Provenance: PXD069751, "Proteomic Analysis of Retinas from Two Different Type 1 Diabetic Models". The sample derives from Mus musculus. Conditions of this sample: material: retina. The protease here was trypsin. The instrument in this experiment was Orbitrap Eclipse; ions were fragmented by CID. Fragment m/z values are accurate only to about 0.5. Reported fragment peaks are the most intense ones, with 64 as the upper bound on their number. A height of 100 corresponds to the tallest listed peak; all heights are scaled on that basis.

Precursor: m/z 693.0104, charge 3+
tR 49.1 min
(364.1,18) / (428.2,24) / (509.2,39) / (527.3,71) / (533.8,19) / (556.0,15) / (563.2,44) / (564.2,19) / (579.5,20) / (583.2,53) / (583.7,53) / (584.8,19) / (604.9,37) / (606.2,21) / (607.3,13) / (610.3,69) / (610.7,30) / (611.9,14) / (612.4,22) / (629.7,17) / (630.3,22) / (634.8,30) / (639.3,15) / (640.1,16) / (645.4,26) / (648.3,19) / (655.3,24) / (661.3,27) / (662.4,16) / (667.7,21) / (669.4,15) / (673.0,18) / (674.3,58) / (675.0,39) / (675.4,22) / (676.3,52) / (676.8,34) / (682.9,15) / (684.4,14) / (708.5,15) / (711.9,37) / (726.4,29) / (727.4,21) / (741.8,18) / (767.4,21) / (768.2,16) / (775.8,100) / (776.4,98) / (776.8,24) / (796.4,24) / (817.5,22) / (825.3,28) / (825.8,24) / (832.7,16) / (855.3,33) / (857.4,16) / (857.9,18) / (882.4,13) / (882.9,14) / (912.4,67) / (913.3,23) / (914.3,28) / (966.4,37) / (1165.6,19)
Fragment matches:
364.1 y_3
428.2 b_5
509.2 b_6-H2O
527.3 b_6
533.8 b_11++
563.2 y_5
564.2 y_5 13C
583.2 b_12++
655.3 b_7
676.3 y_12++
684.4 b_14-H2O++
711.9 y_13++
726.4 b_8
775.8 y_14++
825.3 y_15++
855.3 y_7
857.9 b_17++
912.4 y_8
913.3 y_8 13C
966.4 b_19++
1165.6 b_12
Likeliest peptide: AGSVLVQAGPWVGYEQANCK
How sure: 0.90
Molecular formula: C92H141N25O28S | Theoretical neutral mass: 2076.0099 Da | Explained intensity: 41% | Protein: Beta-crystallin B2 (Crybb2, P62696) | Residues whose order the peaks leave open: A1-L5, G9-W11, Y14-E15, Q16-A17, N18-C19